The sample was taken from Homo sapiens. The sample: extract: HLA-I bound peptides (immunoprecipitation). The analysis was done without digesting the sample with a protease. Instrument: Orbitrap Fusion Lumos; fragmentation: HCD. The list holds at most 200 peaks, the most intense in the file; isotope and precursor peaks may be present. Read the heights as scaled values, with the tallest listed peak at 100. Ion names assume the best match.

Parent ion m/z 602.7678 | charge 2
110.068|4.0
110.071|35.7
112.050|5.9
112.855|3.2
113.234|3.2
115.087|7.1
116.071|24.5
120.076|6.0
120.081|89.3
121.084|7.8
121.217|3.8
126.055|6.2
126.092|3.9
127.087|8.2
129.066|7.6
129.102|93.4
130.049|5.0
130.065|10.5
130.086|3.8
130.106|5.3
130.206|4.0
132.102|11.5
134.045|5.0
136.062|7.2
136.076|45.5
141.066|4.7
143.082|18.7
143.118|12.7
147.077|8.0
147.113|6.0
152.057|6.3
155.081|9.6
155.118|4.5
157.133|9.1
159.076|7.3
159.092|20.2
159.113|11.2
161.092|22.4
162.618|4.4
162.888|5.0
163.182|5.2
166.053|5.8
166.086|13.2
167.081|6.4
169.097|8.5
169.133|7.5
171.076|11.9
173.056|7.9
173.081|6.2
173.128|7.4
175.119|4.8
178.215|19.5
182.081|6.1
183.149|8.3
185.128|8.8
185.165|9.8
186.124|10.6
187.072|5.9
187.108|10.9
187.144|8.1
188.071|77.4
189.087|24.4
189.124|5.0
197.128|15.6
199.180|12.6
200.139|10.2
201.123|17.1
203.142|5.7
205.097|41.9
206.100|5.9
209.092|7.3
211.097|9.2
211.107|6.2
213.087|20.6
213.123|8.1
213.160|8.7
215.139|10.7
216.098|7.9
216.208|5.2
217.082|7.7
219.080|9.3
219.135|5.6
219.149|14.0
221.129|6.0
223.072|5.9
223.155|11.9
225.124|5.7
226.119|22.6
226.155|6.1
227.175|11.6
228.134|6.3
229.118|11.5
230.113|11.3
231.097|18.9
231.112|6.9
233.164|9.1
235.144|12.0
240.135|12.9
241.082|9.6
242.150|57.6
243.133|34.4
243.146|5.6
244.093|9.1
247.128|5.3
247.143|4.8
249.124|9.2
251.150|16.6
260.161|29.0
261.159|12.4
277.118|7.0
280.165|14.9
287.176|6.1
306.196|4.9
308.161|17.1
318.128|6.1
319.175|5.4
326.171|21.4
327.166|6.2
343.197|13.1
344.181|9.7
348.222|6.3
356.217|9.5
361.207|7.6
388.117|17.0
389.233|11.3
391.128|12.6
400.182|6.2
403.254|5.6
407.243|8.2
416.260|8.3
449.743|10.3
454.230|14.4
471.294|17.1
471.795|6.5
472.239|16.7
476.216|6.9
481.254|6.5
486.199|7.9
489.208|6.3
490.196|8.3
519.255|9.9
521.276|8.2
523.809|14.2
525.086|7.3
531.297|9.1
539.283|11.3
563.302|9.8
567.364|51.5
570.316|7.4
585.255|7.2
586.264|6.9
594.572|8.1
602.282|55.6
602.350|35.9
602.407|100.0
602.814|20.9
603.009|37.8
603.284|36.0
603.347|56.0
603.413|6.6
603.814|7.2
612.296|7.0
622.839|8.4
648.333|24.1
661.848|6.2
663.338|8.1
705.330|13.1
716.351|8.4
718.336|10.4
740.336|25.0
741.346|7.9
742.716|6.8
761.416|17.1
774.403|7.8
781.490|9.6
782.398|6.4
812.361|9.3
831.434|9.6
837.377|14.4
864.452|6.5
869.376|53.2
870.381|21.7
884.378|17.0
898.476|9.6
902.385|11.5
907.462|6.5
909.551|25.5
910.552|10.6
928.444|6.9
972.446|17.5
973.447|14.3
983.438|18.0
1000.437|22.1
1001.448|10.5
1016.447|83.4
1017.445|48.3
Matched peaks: immonium F 120.08 | immonium F isotope 121.08 | immonium Y 136.08 | immonium W 159.09 | a(2) 161.09 | b(2)-H2O 171.08 | b(2) 189.09 | y(1) 205.10 | y(1) isotope 206.10 | a(3) 308.16 | y(5) 740.34 | b(7) 837.38 | y(6) 869.38 | y(6) isotope 870.38 | a(8) 972.45 | a(8) isotope 973.45 | b(8) 1000.44 | b(8) isotope 1001.45 | y(7) 1016.45 | y(7) isotope 1017.45
Top candidate: STFEERSYW - 0.99
Modified residues: none
Calculated mass: 1203.5197 Da
Explained intensity: 21%
Protein match: Heparanase (HPSE, Q9Y251)
Position in protein: 110-118
Organism: Homo sapiens
Neutral mass: 1203.521 Da